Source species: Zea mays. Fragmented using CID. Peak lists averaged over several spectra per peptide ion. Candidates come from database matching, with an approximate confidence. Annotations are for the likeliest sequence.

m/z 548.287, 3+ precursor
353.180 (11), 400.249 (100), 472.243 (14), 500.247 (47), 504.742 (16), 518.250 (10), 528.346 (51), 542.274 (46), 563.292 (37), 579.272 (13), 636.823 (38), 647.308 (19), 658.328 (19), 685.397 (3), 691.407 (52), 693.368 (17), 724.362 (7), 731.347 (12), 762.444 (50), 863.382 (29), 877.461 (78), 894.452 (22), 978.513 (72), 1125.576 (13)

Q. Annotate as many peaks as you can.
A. 400.249 y4; 528.346 y5; 691.407 y6; 762.444 y7; 877.461 y8; 978.513 y9; 1125.576 y10; 563.292 y10(2+); 636.823 y11(2+); 693.368 y12(2+); 518.250 b4; 353.180 b3-H2O; 500.247 b4-H2O; 647.308 b5-H2O; 863.382 b7-H2O; 542.274 p-H2O(3+)

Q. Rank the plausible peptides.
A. QEIFFTDAYKPVGK, very strong

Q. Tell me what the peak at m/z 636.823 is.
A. Identity of m/z 636.823: y11(2+) - the last 11 residues (FFTDAYKPVGK), charge 2+.

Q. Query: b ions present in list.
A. b4.

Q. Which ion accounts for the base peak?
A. The ion observed at m/z 400.249 is y4. It represents the last 4 residues (PVGK), charge 1+.

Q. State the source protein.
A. Indole-3-acetaldehyde oxidase (AO2, O23888), residues 564 to 577.